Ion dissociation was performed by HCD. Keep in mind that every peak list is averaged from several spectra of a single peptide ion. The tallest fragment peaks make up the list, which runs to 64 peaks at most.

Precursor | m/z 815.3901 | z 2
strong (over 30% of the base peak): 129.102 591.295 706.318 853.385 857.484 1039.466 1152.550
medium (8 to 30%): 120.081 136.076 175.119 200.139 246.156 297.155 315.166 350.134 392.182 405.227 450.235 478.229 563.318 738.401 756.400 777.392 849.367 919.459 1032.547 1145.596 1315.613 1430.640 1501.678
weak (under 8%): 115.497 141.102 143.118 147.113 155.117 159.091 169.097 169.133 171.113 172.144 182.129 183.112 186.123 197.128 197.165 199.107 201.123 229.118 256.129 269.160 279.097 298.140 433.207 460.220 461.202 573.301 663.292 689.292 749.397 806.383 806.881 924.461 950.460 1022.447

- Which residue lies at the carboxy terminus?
  That is arginine (R).

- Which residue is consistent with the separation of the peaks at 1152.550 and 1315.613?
  Between the peaks lies a gap of 163.063, matching tyrosine (Y), for which the residue mass is 163.063.

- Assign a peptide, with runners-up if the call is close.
  KADYIWFN(deam)GEMVR
How sure: confident
Other candidates: n/a

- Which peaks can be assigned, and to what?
  y6+ (706.318), y7+ (853.385), y9+ (1152.550), y1+ (175.119), b3+ (315.166), Imm-Y (136.076), y11+ (1430.640), y10+ (1315.613), y12+ (1501.678), b4+ (478.229), b3-H2O+ (297.155), Imm-F (120.081), b2+ (200.139), a4+ (450.235), b6+ (777.392), int(ADY) (350.134), y3+ (405.227), int(DYI) (392.182), b7+ (924.461), a6+ (749.397), int(DY) (279.097), p-NH3++ (806.881), Imm-W (159.091), b2-NH3+ (183.112), b4-H2O+ (460.220), p-H2O++ (806.383), b5-H2O+ (573.301), y6-NH3+ (689.292), b4-NH3+ (461.202), b2-H2O+ (182.129), b3-NH3+ (298.140), a2+ (172.144)

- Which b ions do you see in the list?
  b2, b3, b4, b6 and b7.

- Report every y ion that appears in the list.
  y1, y3, y6, y7, y9, y10, y11 and y12.

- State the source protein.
  Branched-chain-amino-acid aminotransferase (ilvE, P0AB80), residues 5 to 17.